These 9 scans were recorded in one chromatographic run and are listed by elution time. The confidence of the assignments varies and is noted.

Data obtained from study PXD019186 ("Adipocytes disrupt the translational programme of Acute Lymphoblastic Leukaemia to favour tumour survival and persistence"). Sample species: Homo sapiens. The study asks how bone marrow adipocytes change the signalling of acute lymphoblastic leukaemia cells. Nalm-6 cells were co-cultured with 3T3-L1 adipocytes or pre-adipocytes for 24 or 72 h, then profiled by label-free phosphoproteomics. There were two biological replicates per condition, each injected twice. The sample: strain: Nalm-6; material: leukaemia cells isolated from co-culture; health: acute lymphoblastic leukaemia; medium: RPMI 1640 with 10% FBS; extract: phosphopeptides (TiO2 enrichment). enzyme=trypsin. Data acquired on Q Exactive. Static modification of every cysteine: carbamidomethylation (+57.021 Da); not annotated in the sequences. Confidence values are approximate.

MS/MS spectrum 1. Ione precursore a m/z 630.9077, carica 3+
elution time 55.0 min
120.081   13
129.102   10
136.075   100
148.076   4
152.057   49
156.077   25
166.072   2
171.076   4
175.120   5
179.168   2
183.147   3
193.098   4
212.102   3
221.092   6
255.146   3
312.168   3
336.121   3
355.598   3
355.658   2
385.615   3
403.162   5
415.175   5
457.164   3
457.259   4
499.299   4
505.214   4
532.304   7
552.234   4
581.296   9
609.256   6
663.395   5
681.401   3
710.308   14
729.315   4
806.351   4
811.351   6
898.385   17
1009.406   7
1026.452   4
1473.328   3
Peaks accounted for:
120.08,imm. F
136.08,imm. Y
156.08,y1
193.10,a2
221.09,b2
255.15,y2
336.12,b3
355.66,y6^2+
415.18,y3
505.21,y9-17^2+
552.23,y4
609.26,y5
710.31,y6
729.32,y14-98^2+
811.35,y7
898.39,y8
1009.41,y9-17
1026.45,y9
Interpretation: YGDGGS[+79.9663]TFQSTTGHCVH - high; else YGDGGST[+79.9663]FQSTTGHCVH - very low
Calculated mass: 1889.7040 Da; Source protein: Heterogeneous nuclear ribonucleoprotein H (HNRNPH1, P31943); Residues the ladder does not order: Y1-G2, G4-F8

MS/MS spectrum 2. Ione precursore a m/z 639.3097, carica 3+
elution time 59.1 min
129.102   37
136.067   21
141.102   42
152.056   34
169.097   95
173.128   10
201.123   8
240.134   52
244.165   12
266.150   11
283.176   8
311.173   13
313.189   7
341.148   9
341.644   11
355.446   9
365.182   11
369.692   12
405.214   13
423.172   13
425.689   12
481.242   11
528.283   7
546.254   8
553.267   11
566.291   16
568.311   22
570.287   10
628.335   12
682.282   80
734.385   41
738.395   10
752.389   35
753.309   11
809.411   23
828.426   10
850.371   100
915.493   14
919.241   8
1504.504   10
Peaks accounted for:
129.10,y1-18
169.10,b2-18
240.13,b3-18
244.17,y2
266.15,int(PAP)
311.17,int(PVN)
313.19,y3-98
341.64,y6^2+
425.69,y8^2+
568.31,b6
570.29,int(PVNSTA)
682.28,y6
752.39,y8-98
809.41,b9-18
850.37,y8
Interpretation: VSAPVNSTAPAAPAPSSS[+79.9663]PK - moderate; else VSAPVNSTAPAAPAPSS[+79.9663]SPK - very low
Source protein: Zinc finger protein 592 (ZNF592, Q92610)

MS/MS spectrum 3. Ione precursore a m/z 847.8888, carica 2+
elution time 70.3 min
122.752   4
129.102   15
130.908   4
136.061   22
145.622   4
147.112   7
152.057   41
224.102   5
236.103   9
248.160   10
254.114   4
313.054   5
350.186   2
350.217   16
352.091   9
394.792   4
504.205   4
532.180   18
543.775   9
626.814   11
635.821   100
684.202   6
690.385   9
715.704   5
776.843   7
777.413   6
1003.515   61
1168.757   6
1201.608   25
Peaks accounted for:
129.10,y1-18
147.11,y1
248.16,y2
352.09,int(PSS[+79.9663])
543.78,y10-18^2+
635.82,y12-98^2+
690.39,y6
776.84,y14^2+
777.41,y7
1003.52,y9
1201.61,y11
Interpretation: AAPSS[+79.9663]PTPESPTMLTK - high; else AAPS[+79.9663]SPTPESPTMLTK - very low
Calculated mass: 1693.7634 Da; Source protein: Inner centromere protein (INCENP, Q9NQS7); Residues the ladder does not order: P3-S5, P6-T7, P8-E9, P11-L14

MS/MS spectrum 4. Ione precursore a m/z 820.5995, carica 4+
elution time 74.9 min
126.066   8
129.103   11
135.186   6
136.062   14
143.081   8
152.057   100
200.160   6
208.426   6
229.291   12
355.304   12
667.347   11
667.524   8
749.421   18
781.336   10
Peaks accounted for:
129.10,b2^2+
667.35,y12^2+
749.42,y7
Interpretation: KKS[+79.9663]GVSSDNEDDDDEEDGNYLHPSLFASK with an M+1 precursor - very low; else KKSGVS[+79.9663]SDNEDDDDEEDGNYLHPSLFASK with an M+1 precursor - very low; else KKSGVSS[+79.9663]DNEDDDDEEDGNYLHPSLFASK with an M+1 precursor - very low; else KKSGVSSDNEDDDDEEDGNY[+79.9663]LHPSLFASK with an M+1 precursor - very low

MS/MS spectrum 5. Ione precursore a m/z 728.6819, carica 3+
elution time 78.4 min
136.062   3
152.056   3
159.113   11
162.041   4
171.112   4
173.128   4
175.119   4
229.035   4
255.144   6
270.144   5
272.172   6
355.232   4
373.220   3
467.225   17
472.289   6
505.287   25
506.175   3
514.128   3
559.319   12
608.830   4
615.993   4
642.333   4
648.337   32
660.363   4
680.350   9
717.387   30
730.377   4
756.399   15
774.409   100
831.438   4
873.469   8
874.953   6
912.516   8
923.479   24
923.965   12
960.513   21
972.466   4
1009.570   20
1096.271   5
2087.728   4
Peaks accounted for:
175.12,y1
255.14,y2-17
272.17,y2
373.22,y3
472.29,y4
559.32,y5
660.36,y6
717.39,y7
756.40,y8-18
774.41,y8
873.47,y9
960.51,y10
Interpretation: RTSSTCSNESLSVGGTSVTPR with an M+1 precursor - high
Calculated mass: 2182.0284 Da; Source protein: TBC1 domain family member 4 (TBC1D4, O60343); Residues the ladder does not order: R1-L11

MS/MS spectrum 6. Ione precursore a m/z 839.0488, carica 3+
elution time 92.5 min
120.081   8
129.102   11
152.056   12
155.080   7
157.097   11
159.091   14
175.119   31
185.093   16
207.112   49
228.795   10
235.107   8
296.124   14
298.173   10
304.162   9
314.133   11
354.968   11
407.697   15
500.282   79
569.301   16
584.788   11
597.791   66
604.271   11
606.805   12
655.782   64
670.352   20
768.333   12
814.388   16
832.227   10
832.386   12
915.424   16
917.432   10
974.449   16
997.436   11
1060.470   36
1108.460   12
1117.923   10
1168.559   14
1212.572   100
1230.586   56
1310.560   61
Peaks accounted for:
120.08,imm. F
129.10,int(GV-28)
157.10,int(GV)
175.12,y1
185.09,int(SP)
207.11,a2
235.11,b2
296.12,int(PSE-18)
304.16,y2
314.13,int(PSE)
500.28,y4
569.30,y5-98
655.78,y11^2+
670.35,y6-98
768.33,y6
997.44,y8
1108.46,y9-18
1310.56,y11
Interpretation: SFNSDSPSIIGVPSETQTS[+79.9663]PVER with an M+1 precursor - high
Calculated mass: 2513.1323 Da; Source protein: Uncharacterized protein KIAA1958 (KIAA1958, Q8N8K9); Residues the ladder does not order: S1-F2, N3-V12, P13-E15, T16-Q17, T18-S19, P20-V21

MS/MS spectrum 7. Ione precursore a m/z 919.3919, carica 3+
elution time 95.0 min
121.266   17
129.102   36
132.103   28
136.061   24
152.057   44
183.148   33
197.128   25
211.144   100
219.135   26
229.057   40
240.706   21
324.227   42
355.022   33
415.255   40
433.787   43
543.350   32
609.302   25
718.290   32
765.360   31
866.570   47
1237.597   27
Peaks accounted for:
132.10,y1
219.14,y2
324.23,int(PIL)
415.26,y4
433.79,y8^2+
543.35,y5
718.29,b6
866.57,y8
Interpretation: SKDEEEDEESDDADDT[+79.9663]PILKPVSL - low; else SKDEEEDEES[+79.9663]DDADDTPILKPVSL - low; else S[+79.9663]KDEEEDEESDDADDTPILKPVSL - very low
Source protein: Histone acetyltransferase KAT6A (KAT6A, Q92794)

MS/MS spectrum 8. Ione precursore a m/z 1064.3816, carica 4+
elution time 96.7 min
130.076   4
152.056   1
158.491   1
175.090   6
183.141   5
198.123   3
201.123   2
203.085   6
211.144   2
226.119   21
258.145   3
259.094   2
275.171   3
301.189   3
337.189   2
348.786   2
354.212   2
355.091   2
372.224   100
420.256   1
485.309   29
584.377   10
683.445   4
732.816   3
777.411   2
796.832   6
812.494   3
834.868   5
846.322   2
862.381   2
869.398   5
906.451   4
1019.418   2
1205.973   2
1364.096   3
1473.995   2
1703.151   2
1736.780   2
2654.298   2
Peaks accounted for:
175.09,a2
198.12,int(PQ-28)
203.09,b2
211.14,int(IP)
226.12,int(PQ)
258.15,y2-17
259.09,int(EE)
275.17,y2
354.21,y3-18
372.22,y3
485.31,y4
584.38,y5
683.45,y6
732.82,y13-98^2+
812.49,y7
846.32,y14^2+
Interpretation: MAPPPKEVEEDS[+79.9663]EDEEMS[+79.9663]EDEEDDS[+79.9663]S[+79.9663]GEEVVIPQK - low

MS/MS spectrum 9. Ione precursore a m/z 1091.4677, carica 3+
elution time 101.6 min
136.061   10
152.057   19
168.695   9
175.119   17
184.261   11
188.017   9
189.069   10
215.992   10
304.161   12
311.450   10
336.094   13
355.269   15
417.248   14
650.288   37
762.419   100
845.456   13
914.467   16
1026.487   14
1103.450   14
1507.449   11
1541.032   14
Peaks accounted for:
175.12,y1
304.16,y2
336.09,int(GPT[+79.9663])
417.25,y3
650.29,y10^2+
762.42,y6
845.46,y7-98
1103.45,y8
Interpretation: VSGTLDT[+79.9663]PEKTVDSQGPT[+79.9663]PVCT[+79.9663]PTFLER - very low; else VS[+79.9663]GTLDT[+79.9663]PEKTVDSQGPTPVCT[+79.9663]PTFLER - very low; else VSGTLDT[+79.9663]PEKTVDS[+79.9663]QGPTPVCT[+79.9663]PTFLER - very low; else VS[+79.9663]GTLDTPEKTVDSQGPT[+79.9663]PVCT[+79.9663]PTFLER - very low